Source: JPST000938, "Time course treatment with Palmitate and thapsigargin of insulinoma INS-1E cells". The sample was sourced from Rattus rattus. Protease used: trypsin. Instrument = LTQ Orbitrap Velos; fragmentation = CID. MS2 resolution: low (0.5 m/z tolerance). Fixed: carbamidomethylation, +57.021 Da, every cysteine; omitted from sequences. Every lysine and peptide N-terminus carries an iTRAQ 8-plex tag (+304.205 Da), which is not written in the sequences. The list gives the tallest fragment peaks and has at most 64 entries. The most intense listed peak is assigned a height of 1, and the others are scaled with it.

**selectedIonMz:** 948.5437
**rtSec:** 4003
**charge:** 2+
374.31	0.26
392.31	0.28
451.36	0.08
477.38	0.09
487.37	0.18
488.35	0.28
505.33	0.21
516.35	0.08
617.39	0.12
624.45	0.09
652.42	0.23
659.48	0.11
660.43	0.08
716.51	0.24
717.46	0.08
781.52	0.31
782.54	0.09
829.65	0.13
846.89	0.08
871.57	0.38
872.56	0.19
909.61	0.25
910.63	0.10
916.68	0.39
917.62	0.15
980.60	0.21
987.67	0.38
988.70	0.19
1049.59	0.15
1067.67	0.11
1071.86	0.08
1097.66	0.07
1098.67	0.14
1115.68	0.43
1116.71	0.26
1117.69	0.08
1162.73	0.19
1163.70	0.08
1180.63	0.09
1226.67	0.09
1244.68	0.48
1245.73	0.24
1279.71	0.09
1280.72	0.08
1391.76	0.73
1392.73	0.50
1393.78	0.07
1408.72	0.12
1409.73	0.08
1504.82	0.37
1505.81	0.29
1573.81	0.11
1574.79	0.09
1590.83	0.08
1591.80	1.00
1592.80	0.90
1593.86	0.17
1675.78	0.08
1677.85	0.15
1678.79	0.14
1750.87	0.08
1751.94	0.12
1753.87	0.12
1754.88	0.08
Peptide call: SIFEQASIVESLLR
Assignment confidence: confident, 99%
PTMs: only the fixed ones; Formula: C78[13C]7H142N21[15N]O26; Calculated mass: 1895.0671 Da; Explained intensity: 65%; Cleavages seen: 10 of 13; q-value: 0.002; Source protein: Mesoderm-specific transcript homolog protein (Mest, Q6P5P5); Residues the ladder does not order: S11-R14
Peak identities: 488.35 (y(4)+), 617.39 (y(5)+), 716.51 (y(6)+), 829.65 (y(7)+), 916.68 (y(8)+), 987.67 (y(9)+), 1115.68 (y(10)+), 1244.68 (y(11)+), 1391.76 (y(12)+), 1504.82 (y(13)+), 392.31 (b(1)+), 505.33 (b(2)+), 652.42 (b(3)+), 781.52 (b(4)+), 909.61 (b(5)+), 980.60 (b(6)+), 1067.67 (b(7)+), 1180.63 (b(8)+), 1279.71 (b(9)+), 1408.72 (b(10)+), 1097.66 (y(10)-H2O+), 1098.67 (y(10)-NH3+), 1226.67 (y(11)-H2O+), 487.37 (b(2)-H2O+), 1049.59 (b(7)-H2O+), 1162.73 (b(8)-H2O+), 1590.83 (b(12)-H2O+), 477.38 (a(2)+), 624.45 (a(3)+), 717.46 (y(6)+ iso1), 782.54 (b(4)+ iso1), 910.63 (b(5)+ iso1), 917.62 (y(8)+ iso1), 988.70 (y(9)+ iso1), 1116.71 (y(10)+ iso1), 1245.73 (y(11)+ iso1), 1280.72 (b(9)+ iso1), 1392.73 (y(12)+ iso1), 1409.73 (b(10)+ iso1), 1505.81 (y(13)+ iso1)